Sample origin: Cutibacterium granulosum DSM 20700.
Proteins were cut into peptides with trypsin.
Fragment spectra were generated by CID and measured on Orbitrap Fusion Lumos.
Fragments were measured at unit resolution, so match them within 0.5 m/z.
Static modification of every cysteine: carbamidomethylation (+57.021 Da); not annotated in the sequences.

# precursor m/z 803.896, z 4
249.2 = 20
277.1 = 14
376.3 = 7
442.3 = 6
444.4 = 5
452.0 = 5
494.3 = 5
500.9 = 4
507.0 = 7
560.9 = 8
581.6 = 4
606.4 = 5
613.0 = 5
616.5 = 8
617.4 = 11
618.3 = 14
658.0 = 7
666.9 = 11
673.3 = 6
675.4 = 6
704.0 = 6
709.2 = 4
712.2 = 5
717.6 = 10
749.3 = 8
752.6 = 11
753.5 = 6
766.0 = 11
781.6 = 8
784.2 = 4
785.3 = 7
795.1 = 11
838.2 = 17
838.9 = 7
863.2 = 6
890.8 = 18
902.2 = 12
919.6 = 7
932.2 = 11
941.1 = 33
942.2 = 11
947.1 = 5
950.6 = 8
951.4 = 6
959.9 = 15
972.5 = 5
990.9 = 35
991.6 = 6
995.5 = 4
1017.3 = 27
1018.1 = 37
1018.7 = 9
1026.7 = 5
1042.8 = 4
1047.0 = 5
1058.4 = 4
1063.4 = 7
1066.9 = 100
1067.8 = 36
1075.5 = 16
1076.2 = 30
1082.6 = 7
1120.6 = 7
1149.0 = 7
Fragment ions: 444.4 y4, 560.9 b10++, 616.5 y6, 617.4 b11++, 618.3 b5, 666.9 b12++, 717.6 b13++ or y20+++, 749.3 b6, 752.6 y14++, 890.8 y16++, 932.2 y17-H2O++ or b8-H2O, 941.1 y17++, 950.6 b8, 990.9 y18++, 1047.0 y19++, 1063.4 b9, 1075.5 y20++, 1076.2 b19++, 1120.6 b10
Putative IDs:
1. CRDSVMNSIGIVTYLNDVIGHHN(+0.98)GDLVGR [likely]
2. CRDSVMNSIGIVTYLN(+0.98)DVIGHHNGDLVGR [long shot]
The peaks do not settle the modification site.
Source protein: Aspartate ammonia-lyase (aspA, U1EXG3)
Residues: 312-340
Species: Cutibacterium granulosum